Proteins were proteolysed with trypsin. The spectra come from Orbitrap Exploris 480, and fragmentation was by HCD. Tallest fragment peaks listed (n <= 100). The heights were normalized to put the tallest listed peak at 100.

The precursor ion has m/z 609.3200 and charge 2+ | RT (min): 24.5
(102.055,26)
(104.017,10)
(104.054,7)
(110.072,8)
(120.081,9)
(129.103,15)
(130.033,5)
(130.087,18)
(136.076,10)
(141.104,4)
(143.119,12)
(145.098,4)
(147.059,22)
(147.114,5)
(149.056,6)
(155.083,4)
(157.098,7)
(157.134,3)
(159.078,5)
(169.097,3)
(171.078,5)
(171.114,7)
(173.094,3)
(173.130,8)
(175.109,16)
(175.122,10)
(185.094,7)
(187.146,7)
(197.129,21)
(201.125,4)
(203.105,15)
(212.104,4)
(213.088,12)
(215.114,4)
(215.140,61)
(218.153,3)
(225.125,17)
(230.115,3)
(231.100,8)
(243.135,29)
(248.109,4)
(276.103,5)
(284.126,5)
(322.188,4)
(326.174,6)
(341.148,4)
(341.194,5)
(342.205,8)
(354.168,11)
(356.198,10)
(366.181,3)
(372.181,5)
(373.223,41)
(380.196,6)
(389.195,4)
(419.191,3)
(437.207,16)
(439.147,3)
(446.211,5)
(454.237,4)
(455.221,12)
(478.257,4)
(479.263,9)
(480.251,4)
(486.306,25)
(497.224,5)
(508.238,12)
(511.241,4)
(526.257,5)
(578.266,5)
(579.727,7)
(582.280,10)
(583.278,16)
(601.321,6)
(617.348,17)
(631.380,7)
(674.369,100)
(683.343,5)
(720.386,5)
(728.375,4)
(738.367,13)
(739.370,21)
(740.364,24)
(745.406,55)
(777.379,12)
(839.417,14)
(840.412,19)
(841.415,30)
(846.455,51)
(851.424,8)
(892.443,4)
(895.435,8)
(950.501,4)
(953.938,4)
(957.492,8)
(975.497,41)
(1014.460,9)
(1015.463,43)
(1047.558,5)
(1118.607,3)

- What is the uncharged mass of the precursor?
  From (m/z − 1.00728) × 2 we get 1216.625 Da.

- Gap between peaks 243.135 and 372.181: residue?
  The residue matching the gap of 129.046 is glutamate (E), residue mass 129.043.

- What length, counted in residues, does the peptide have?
  11 residues long.

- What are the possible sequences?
  ELETAGMLPTR
Estimated probability: 0.99

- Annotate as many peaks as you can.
  102.055 -> a1, 104.054 -> Imm-M, 145.098 -> int TA-CO, 155.083 -> int TA-H2O, 173.094 -> int TA, 175.122 -> y1, 203.105 -> int ET-CO, 212.104 -> int TAG-H2O, 213.088 -> int ET-H2O, 215.140 -> a2, 225.125 -> b2-H2O, 230.115 -> int TAG, 231.100 -> int ET, 243.135 -> b2, 354.168 -> b3-H2O, 356.198 -> y3-NH3, 372.181 -> b3, 373.223 -> y3, 486.306 -> y4, 526.257 -> b5-H2O, 583.278 -> b6-H2O, 617.348 -> y5, 674.369 -> y6, 728.375 -> y7-NH3, 745.406 -> y7, 846.455 -> y8, 957.492 -> y9-H2O, 975.497 -> y9
Looks chimeric with: LGPAYNMEVMEIHHGK, charge 3, m/z 609.30; its peaks: 147.114 -> y1, 171.114 -> b2, 341.194 -> y3, 478.257 -> y4, 720.386 -> y6, 851.424 -> y7